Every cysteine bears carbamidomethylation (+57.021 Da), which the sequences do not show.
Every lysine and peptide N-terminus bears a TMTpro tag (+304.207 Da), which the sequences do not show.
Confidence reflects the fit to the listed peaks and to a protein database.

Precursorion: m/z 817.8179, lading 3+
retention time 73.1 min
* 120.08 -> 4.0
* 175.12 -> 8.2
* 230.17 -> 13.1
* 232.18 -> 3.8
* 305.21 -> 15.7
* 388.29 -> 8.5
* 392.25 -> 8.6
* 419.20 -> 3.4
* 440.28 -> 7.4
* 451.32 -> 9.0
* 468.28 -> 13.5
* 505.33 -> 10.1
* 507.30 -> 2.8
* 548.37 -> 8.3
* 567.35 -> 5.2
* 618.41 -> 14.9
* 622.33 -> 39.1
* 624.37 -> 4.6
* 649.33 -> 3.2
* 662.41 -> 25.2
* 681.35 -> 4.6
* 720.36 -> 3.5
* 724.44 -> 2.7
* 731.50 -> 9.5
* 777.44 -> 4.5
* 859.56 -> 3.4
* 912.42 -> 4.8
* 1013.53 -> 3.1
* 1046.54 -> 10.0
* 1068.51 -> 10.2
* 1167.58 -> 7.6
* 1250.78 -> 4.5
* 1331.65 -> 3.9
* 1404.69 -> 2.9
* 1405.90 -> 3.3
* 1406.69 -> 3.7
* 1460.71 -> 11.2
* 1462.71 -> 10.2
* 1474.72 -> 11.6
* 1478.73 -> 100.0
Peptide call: SLLIQNKPGDDPNK
ID confidence: 98%
Close rivals: none
Modified residues: only the fixed ones; Mass error: +0.2 ppm; Intensity explained: 27%; Backbone bonds with an ion: 9 of 13; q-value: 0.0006; Source protein: Nuclear pore complex protein Nup214 (Nup214, Q80U93); Protein positions: 66-79; Precursor neutral mass: 2450.432 Da
Peak identities: cleaved tag at 305.21, b1 at 392.25, y1 at 451.32, b2 at 505.33, b3 at 618.41, y3 at 662.41, b4 at 731.50, y4 at 777.44, b5 at 859.56, y7 at 1046.54, b7 at 1405.90

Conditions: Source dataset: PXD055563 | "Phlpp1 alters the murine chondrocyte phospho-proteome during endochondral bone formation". Sampled organism(s): Mus musculus. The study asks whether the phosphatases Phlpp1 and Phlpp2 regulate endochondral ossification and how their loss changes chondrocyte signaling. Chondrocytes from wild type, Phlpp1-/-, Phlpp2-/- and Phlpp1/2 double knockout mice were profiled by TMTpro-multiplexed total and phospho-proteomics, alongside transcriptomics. Conditions of this sample: material: chondrocytes; extract: total protein (unenriched); fraction: 04. Protease for the digest: trypsin. The spectra were recorded on Orbitrap Fusion Lumos.